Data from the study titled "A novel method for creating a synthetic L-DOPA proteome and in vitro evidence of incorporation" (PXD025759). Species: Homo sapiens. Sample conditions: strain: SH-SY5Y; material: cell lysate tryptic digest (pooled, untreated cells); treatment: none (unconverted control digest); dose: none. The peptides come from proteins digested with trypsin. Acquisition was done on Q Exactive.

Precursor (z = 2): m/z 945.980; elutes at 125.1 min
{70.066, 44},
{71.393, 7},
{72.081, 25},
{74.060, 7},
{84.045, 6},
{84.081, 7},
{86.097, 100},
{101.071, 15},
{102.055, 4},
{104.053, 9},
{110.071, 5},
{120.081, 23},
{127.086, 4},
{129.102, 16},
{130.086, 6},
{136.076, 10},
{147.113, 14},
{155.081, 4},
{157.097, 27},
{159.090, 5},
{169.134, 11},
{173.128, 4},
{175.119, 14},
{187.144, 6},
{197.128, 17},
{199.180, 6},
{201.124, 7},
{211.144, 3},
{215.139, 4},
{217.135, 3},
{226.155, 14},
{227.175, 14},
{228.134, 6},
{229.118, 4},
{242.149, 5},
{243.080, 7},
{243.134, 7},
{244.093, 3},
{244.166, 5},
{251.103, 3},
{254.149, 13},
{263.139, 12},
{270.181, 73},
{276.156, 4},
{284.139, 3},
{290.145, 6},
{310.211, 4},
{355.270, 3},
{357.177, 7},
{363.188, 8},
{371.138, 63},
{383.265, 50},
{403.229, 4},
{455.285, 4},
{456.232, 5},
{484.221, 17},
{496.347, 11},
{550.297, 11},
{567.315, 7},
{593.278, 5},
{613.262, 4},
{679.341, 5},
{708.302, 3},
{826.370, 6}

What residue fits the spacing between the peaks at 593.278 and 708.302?
Here the gap is 115.024, a match for aspartate (D) with its residue mass of 115.027.

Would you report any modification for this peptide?
Yes, the following: carbamylation on the N-terminus.

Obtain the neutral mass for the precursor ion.
It is 1889.945 Da, since (m/z − 1.00728) × 2 gives that value.

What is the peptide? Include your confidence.
1. [+43.0058]-ILLLDEATSALDTESEK, 0.90

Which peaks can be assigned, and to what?
147.113 [y1], 276.156 [y2], 363.188 [y3], 593.278 [y5], 708.302 [y6], 157.097 [b1], 270.181 [b2], 383.265 [b3], 496.347 [b4], 130.086 [y1-NH3], 129.102 [a1], 355.270 [a3], 455.285 [LLLD internal], 74.060 [Imm-T], 84.045 [Imm-E-H2O], 84.081 [Imm-K-NH3], 86.097 [Imm-L/I], 102.055 [Imm-E]

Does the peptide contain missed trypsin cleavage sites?
Count: 0.

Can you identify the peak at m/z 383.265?
The peak at m/z 383.265 belongs to b3, i.e. the first 3 residues (ILL), charge 1+.

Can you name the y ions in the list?
y1, y2, y3, y5 and y6.

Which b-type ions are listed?
b1, b2, b3 and b4.